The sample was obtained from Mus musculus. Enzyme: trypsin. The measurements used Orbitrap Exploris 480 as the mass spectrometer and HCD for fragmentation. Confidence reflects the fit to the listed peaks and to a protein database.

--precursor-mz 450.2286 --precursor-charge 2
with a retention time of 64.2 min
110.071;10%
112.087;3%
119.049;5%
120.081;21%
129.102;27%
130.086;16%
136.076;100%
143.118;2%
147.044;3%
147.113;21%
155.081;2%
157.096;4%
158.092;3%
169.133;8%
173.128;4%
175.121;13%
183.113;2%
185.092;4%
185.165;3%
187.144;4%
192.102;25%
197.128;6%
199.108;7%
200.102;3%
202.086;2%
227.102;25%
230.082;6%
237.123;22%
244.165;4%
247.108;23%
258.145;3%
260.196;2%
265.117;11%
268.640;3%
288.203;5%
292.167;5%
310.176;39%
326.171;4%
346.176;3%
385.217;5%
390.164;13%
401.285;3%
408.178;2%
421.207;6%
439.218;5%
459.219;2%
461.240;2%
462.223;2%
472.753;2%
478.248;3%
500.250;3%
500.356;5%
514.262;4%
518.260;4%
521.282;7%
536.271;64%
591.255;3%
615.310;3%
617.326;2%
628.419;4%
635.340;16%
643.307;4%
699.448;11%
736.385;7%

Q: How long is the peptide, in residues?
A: Residues: 7.

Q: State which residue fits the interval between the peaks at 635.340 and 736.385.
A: Observed 101.045, residue mass 101.048, matched to threonine (T).

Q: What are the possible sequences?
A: YTVPEYK
Posterior probability: 0.99

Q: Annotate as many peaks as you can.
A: y1 at 147.11; y2 at 310.18; y3 at 439.22; y4 at 536.27; y4(2+) at 268.64; y5 at 635.34; y6 at 736.39; b2 at 265.12; b4 at 461.24; y1-18 at 129.10; y1-17 at 130.09; y2-18 at 292.17; y3-18 at 421.21; y4-18 at 518.26; y5-18 at 617.33; b2-18 at 247.11; b3-18 at 346.18; a2 at 237.12; int(VP-28) at 169.13; int(VP) at 197.13; int(PE-28) at 199.11; int(PE) at 227.10; int(VPE) at 326.17; int(PEY) at 390.16; imm Y at 136.08
Looks chimeric with: RLDEELEDAEK [z=3] - b3 at 385.22; y4 at 462.22; b4 at 514.26; b5 at 643.31